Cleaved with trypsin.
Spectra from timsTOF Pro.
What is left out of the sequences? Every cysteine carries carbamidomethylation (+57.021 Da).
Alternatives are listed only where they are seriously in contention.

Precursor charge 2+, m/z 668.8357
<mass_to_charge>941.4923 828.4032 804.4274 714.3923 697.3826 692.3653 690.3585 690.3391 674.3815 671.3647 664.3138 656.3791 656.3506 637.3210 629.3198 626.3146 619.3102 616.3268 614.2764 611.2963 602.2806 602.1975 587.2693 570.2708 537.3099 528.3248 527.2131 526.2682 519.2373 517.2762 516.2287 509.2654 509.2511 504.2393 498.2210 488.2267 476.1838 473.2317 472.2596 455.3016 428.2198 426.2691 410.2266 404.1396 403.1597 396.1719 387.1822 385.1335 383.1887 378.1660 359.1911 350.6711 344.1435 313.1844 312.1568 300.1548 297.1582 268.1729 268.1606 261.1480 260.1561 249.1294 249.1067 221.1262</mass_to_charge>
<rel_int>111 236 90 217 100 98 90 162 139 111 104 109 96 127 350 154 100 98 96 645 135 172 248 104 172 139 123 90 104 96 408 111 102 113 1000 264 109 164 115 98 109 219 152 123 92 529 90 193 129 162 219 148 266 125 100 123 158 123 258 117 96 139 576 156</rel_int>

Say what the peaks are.
- b5-H2O, 498.2210
- b6-H2O, 611.2963
- y2, 249.1067
- y3, 396.1719
- b5, 516.2287
- b6, 629.3198
- b3, 344.1435
- b8, 828.4032
- int(LAQL), 426.2691
- y3-H2O, 378.1660
- y6-H2O, 690.3391
- y5, 637.3210
- int(LAQ), 313.1844
- y4, 509.2654
- b9, 941.4923
- y5-H2O, 619.3102
- y7-NH3, 804.4274

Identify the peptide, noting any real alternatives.
LDDATLAQLFTE
Reliability: very high

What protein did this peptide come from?
Putative NADH dehydrogenase/NAD(P)H nitroreductase CCNA_00059 (CCNA_00059, B8GXF0), residues 4 to 15.

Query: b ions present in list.
b3, b5, b6, b8 and b9.